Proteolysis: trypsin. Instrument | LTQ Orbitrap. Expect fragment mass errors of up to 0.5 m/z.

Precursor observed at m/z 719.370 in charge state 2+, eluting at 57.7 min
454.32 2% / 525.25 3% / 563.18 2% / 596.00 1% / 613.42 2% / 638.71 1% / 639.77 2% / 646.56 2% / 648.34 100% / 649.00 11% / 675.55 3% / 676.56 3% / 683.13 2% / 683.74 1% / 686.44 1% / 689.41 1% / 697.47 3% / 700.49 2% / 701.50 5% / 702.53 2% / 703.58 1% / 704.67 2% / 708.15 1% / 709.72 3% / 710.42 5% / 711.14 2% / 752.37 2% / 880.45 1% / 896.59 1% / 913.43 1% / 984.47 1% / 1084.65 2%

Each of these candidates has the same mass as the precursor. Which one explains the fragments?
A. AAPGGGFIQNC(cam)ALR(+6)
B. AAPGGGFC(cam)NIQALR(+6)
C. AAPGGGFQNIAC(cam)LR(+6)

Choice C (AAPGGGFQNIAC(cam)LR(+6)). b and y ions with a match: 7 for A, 4 for B and 11 for C.

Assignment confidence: firm
Peak annotations:
648.34 y12 2+
710.42 precursor-H2O 2+
525.25 y4
454.32 y3